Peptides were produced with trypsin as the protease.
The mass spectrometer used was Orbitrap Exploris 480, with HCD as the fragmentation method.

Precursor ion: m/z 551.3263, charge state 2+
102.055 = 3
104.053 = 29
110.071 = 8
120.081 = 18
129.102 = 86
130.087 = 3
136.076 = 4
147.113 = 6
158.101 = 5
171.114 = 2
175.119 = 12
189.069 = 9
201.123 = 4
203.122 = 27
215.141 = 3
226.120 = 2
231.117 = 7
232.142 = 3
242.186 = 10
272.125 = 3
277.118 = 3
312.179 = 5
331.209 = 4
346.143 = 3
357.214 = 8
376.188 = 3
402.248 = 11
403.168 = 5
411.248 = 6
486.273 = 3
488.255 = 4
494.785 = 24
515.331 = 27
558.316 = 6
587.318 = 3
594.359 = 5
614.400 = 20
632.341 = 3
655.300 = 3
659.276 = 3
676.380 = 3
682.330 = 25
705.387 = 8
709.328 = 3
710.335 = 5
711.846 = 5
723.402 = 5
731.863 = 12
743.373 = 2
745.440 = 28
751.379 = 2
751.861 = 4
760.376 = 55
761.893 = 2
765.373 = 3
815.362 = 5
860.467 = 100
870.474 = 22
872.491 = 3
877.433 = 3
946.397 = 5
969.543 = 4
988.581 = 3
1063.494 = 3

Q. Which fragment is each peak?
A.
  104.053 M immonium
  171.114 int AV
  175.119 y1
  203.122 int MV-CO
  231.117 int MV
  232.142 y2
  242.186 b2
  331.209 y3
  346.143 int DMV
  357.214 b3
  402.248 y4
  486.273 y9-NH3^2
  488.255 b4
  494.785 y9^2
  515.331 y5
  587.318 b5
  614.400 y6
  745.440 y7
  860.467 y8

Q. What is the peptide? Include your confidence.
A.
* LKDMVLAVGR (prob. 0.99)
Likely also present: MGVGSRGEGDFFVHR, 3+, precursor 550.93. Ions: b2 189.069, y2 312.179, y3 411.248, y4 558.316, y5 705.387, y7 877.433, y9 1063.494